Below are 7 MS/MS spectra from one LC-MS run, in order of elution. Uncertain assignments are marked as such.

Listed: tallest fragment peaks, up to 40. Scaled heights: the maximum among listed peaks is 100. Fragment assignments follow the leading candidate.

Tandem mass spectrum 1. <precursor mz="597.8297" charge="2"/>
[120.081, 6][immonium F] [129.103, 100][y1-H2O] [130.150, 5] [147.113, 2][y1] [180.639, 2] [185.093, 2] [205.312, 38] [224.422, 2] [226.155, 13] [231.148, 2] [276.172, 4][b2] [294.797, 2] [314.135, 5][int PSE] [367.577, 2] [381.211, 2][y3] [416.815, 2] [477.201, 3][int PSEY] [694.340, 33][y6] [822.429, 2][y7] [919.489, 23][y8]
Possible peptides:
1. FKPKPSEYAK | firm, 99%
Mass error: +0.3 ppm
Cleavages seen: 5 of 9
From protein: Vitamin B12-dependent ribonucleoside-diphosphate reductase (rnr, E7FHX6)
Residues: 1628-1637
Organism: Pyrococcus furiosus
Observed mass: 1193.645 Da

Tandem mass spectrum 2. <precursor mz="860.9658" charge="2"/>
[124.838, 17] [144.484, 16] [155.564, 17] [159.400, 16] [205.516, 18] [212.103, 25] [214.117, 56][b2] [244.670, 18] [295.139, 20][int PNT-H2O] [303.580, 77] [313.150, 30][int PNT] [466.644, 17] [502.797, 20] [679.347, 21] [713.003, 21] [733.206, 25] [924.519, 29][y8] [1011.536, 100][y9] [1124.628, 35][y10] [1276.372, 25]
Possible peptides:
1. VNAPNTISPTETHVLK | good, 90%
Mass error: +0.9 ppm
Cleavages seen: 4 of 15
From protein: Rubrerythrin (PFDSM3638_00630, A0A5C0XNS4)
Residues: 229-244
Organism: Pyrococcus furiosus
Observed mass: 1719.917 Da

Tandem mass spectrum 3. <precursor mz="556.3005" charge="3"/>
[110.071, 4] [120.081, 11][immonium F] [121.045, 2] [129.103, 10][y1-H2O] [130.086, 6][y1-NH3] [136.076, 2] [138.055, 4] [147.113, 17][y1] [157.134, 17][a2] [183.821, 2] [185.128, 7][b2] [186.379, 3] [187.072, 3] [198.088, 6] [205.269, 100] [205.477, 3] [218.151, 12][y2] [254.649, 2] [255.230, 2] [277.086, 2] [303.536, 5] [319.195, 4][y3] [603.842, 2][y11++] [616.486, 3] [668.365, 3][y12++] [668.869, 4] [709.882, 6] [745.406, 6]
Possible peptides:
1. LAM[Oxidation]ELSGRDVIFTAK | good, 90%
Mass error: +2.2 ppm
Cleavages seen: 6 of 14
From protein: PUA domain-containing protein (PF0071, Q8U4L1)
Residues: 387-401
Organism: Pyrococcus furiosus
Observed mass: 1665.880 Da

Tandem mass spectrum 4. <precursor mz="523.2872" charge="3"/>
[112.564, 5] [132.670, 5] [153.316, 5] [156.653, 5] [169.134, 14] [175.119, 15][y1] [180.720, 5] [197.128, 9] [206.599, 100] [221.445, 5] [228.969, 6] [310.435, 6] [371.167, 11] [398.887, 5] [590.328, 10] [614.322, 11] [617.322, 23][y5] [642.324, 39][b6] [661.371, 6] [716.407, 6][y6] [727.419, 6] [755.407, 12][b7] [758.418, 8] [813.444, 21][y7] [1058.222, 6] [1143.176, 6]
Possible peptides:
1. RGEIGEIPVVVEDR | good, 90%
Mass error: +2.0 ppm
Cleavages seen: 5 of 13
From protein: Indolepyruvate oxidoreductase subunit IorA (PF0845, Q8U2I9)
Residues: 561-574
Organism: Pyrococcus furiosus
Observed mass: 1566.840 Da

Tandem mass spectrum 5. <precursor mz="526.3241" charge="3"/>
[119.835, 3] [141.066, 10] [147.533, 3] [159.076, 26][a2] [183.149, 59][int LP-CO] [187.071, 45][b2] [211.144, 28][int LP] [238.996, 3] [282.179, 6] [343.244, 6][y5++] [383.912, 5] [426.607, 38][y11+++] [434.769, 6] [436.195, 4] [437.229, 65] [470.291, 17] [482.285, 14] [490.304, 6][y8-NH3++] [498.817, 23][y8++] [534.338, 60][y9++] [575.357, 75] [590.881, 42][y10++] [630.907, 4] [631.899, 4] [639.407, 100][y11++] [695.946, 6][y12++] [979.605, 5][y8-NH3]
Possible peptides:
1. GELPIAPVDRLIRK | good, 90%
Mass error: +2.8 ppm
Cleavages seen: 6 of 13
Observed mass: 1575.950 Da

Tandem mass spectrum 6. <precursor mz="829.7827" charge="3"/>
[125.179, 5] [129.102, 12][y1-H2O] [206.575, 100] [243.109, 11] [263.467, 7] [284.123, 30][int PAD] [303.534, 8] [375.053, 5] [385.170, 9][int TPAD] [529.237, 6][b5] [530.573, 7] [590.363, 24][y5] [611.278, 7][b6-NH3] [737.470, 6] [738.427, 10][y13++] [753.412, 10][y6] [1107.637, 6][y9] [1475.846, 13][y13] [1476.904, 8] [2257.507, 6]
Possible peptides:
1. ASQNQVTPADPTGLLIQYPAFKK | tentative, 60%
2. another sequence or form | tentative, 40%
Observed mass: 2486.326 Da

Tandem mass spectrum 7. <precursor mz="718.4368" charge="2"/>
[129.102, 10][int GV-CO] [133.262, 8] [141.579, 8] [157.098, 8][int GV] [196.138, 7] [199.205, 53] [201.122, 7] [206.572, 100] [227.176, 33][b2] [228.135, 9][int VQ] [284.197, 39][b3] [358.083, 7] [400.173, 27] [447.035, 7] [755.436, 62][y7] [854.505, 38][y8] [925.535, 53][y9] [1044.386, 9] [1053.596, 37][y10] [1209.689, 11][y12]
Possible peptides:
1. LLGVQAVGAEILPR | good, 90%
Mass error: +2.2 ppm
Cleavages seen: 6 of 13
From protein: NAD(P)H sulfur oxidoreductase (CoA-dependent) (nsr, Q8U1M0)
Residues: 385-398
Organism: Pyrococcus furiosus
Observed mass: 1434.859 Da

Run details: Origin (species): Pyrococcus furiosus. His-tag pulldown on MagneHis beads from lysed cells, acetone precipitation, SDS-PAGE with 23 gel slices, in-gel trypsin digestion, C18 nanoLC, Q Exactive HF DDA Top30; Mascot-merged results per lane. Proteolysis: trypsin. MS used: Q Exactive HF.